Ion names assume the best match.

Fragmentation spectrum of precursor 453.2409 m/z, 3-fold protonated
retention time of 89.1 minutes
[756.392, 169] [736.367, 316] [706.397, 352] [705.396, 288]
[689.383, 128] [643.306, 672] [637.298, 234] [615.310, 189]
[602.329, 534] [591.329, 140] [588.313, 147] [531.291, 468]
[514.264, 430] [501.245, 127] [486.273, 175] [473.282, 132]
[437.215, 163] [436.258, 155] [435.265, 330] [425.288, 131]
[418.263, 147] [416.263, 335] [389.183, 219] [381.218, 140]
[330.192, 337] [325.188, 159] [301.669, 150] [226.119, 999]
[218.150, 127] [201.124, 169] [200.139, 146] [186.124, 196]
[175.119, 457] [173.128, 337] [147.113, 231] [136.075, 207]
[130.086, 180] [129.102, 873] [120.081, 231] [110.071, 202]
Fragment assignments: 175.12 (y1 +R) | 416.26 (y3 +QL) | 531.29 (y4 +D) | 602.33 (y5 +A) | 301.67 (y5^2+) | 514.26 (b4) | 643.31 (b5 +E) | 756.39 (b6 +L) | 486.27 (a4) | 615.31 (a5)
Call: ERLDELADQLR, probability 99%
Modifications: none
Molecular formula: C56H96N18O21
Monoisotopic mass: 1356.6997 Da
Precursor error: +0.8 ppm
Bond coverage: 6 of 10
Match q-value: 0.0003
From protein: Possible ketoacyl reductase (Rv1544, Q10782)
Position in protein: 44-54
Neutral mass: 1356.701 Da
Residues whose order the peaks leave open: E1-D4, Q9-L10

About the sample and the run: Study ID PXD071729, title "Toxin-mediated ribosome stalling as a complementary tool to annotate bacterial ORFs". Taxonomy: Mycobacterium tuberculosis H37Rv. The protease here was trypsin. Spectra from Orbitrap Eclipse.